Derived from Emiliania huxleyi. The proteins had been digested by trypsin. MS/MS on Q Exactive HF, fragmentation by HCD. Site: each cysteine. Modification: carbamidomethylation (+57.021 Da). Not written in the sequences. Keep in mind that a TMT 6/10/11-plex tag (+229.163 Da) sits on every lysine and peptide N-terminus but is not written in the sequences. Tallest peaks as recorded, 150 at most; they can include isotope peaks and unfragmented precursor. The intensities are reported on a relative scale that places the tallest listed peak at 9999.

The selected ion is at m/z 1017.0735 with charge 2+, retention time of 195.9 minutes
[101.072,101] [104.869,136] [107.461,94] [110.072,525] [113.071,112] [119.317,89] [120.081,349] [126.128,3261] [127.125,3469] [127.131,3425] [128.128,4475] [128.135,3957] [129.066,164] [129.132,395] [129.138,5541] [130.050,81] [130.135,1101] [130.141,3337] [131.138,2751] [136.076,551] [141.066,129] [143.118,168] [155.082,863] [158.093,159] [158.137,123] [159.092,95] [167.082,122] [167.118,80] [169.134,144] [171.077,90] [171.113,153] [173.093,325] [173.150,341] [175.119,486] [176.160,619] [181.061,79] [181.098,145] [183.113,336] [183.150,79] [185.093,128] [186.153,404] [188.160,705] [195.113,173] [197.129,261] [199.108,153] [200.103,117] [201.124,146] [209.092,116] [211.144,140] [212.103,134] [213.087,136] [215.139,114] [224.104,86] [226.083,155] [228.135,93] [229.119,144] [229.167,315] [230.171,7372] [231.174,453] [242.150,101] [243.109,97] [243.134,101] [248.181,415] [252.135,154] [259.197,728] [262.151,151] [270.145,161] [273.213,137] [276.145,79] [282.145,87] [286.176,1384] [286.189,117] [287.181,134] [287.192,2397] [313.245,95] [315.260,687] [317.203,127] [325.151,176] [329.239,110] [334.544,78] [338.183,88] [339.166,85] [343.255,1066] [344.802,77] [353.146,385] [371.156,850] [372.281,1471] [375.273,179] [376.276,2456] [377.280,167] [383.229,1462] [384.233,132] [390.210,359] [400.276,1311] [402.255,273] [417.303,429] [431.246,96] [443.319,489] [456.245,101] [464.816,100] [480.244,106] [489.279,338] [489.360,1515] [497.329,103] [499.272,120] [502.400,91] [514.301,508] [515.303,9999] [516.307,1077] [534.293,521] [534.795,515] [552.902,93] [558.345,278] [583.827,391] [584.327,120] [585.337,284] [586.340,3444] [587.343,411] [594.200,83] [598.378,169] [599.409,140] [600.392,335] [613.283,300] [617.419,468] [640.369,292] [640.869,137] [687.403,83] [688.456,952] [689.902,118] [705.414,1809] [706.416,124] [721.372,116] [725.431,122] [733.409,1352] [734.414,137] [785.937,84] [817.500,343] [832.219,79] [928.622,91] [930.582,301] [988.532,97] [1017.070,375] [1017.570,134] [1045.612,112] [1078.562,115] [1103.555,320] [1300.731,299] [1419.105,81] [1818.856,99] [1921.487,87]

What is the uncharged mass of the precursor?
With 1.00728 as the proton mass, (m/z − 1.00728) × 2 = 2032.132 Da.

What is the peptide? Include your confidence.
GLDAFPGTDLEAQLK 0.99

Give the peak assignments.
{"376.276": "y1", "489.360": "y2", "617.419": "y3", "688.456": "y4", "817.500": "y5", "930.582": "y6", "1045.612": "y7", "1300.731": "y10", "287.192": "b1", "400.276": "b2", "515.303": "b3", "586.340": "b4", "733.409": "b5", "988.532": "b8", "1103.555": "b9", "599.409": "y3-H2O", "600.392": "y3-NH3", "514.301": "y7-H2O++", "259.197": "a1", "372.281": "a2", "558.345": "a4", "705.414": "a5", "1017.070": "prec++", "155.082": "int PG", "200.103": "int AQ", "201.124": "int LD-CO", "215.139": "int LE-CO", "229.119": "int LD", "242.150": "int QL", "243.134": "int LE", "371.156": "int PGTD", "613.283": "int PGTDLE", "101.072": "imm. Q", "120.081": "imm. F", "230.171": "tag ion", "126.128": "reporter", "127.125": "reporter", "127.131": "reporter", "128.128": "reporter", "128.135": "reporter", "129.132": "reporter", "129.138": "reporter", "130.135": "reporter", "130.141": "reporter", "131.138": "reporter", "231.174": "tag ion isotope", "377.280": "y1 isotope", "516.307": "b3 isotope", "587.343": "b4 isotope", "706.416": "a5 isotope", "734.414": "b5 isotope", "1017.570": "prec++ isotope"}

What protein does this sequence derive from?
Isochorismatase-like domain-containing protein (EHUX00137_LOCUS5176, R1E9D2), residues 159 to 173; number of other genes with the same peptide: 1.

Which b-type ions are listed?
b1, b2, b3, b4, b5, b8 and b9.

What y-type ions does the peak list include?
y1, y2, y3, y4, y5, y6, y7 and y10.